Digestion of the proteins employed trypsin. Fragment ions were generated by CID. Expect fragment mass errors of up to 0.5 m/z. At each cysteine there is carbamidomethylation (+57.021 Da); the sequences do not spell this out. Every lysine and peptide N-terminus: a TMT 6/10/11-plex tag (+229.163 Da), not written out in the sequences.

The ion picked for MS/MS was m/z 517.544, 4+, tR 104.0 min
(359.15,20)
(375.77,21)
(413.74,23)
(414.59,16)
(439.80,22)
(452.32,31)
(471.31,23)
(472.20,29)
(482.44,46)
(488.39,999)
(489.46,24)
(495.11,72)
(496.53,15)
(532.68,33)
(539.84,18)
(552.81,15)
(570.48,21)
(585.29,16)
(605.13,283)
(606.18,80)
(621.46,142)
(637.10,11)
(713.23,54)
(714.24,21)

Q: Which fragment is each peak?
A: 359.15 is y3; 713.23 is y7; 413.74 is y8²⁺; 488.39 is y13³⁺; 605.13 is b3; 621.46 is b8²⁺; 606.18 is b3 13C; 714.24 is y7 13C

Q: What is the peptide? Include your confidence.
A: YPDIRDDHIGALLALR
Match confidence: 0.99

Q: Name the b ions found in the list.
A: b3 and b8.

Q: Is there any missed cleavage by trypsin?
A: No cut occurred after R5, so the count is 1.

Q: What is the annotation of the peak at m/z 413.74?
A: m/z 413.74 is labelled y8²⁺, which refers to the last 8 residues (IGALLALR), charge 2+.

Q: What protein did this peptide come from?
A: Exocyst complex component 3 (Exoc3, Q6KAR6), residues 695 to 710.